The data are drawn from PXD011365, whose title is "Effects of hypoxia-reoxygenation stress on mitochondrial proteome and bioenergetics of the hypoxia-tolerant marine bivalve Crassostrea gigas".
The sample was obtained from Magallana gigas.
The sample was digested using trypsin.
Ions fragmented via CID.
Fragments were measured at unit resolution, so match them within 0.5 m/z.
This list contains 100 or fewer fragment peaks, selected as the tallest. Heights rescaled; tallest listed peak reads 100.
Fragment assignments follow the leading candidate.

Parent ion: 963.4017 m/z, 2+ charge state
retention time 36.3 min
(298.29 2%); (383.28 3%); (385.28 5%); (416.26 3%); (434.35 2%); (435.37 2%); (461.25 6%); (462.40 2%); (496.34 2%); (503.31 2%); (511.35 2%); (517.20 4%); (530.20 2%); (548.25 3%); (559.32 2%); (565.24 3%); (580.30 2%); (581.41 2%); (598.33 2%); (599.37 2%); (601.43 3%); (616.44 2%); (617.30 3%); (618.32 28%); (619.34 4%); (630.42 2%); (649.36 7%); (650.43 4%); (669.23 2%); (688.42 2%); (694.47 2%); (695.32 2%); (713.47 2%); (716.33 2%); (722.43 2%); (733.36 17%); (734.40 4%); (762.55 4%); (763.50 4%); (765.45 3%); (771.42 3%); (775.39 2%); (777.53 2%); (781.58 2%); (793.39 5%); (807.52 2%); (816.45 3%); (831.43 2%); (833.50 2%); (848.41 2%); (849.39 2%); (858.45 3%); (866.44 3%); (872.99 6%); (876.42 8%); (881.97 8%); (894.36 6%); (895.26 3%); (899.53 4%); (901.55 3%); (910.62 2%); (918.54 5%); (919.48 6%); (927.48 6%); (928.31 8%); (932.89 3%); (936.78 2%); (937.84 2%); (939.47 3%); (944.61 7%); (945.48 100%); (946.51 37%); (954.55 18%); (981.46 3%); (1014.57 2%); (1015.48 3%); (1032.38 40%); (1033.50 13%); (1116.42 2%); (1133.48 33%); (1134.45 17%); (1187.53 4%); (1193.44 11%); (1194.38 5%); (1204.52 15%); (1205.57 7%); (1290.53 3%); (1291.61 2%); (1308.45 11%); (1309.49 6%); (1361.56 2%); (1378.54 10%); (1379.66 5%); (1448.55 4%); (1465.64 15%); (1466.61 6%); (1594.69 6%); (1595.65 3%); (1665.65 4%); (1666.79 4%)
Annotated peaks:
y4	517.20
y5	618.32
y6	733.36
y7	848.41
y8	945.48
y9	1032.38
y10	1133.48
y11	1204.52
y12	1378.54
y13	1465.64
y14	1594.69
y15	1665.65
y16++	881.97
b4	461.25
b5	548.25
b6	722.43
b7	793.39
b8	894.36
b9	981.46
b11	1193.44
b12	1308.45
y3-H2O	385.28
y6-NH3	716.33
y8-H2O	927.48
y8-NH3	928.31
y9-NH3	1015.48
y10-NH3	1116.42
y11-NH3	1187.53
y12-NH3	1361.56
y13-NH3	1448.55
b5-H2O	530.20
b7-H2O	775.39
b8-H2O	876.42
b12-H2O	1290.53
prec-H2O++	954.55
b4 iso1	462.40
y5 iso1	619.34
y6 iso1	734.40
b8 iso1	895.26
y8 iso1	946.51
y9 iso1	1033.50
y10 iso1	1134.45
b11 iso1	1194.38
y11 iso1	1205.57
b12-H2O iso1	1291.61
b12 iso1	1309.49
y12 iso1	1379.66
y13 iso1	1466.61
y14 iso1	1595.65
y15 iso1	1666.79
Best hit: YPAESC[Propionamide]ATSPDDTNNNR (probable)
Modified residues: propionamide on C6 | Elemental formula: C76H116N24O33S | Calculated monoisotopic mass: 1924.7857 Da | Precursor mass error: +1.6 ppm | Bonds covered: 13 of 16 | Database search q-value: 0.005 | Source protein: BTB and MATH domain-containing protein 38 (CGI_10024555, K1R8J7) | Location: 37-53 | Organism: Magallana gigas